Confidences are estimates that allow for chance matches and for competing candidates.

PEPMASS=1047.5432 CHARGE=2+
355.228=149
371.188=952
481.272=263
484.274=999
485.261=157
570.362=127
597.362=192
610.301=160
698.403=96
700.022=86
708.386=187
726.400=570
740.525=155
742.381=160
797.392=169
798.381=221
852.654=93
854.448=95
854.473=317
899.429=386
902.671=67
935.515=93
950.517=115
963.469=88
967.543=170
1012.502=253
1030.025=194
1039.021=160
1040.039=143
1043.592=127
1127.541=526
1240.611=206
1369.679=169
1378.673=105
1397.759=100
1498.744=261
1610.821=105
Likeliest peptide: RDLVLAADLASLYAMTQDK
Estimated probability: 60%
Other possibilities: nothing close
Fragment matches: y10 = 1127.541; y11 = 1240.611; y15 = 1610.821; b5 = 597.362; b8 = 854.473; b9 = 967.543; b9++ = 484.274; y15-NH3++ = 797.392; b9-NH3 = 950.517; precursor-NH3++ = 1039.021; internal VLAA = 355.228; internal LAAD = 371.188

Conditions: organism=Bos taurus. Sample details: material: pool of 4 embryos; time: 4-6 cell stage. Digestion protease: trypsin. Measured on timsTOF.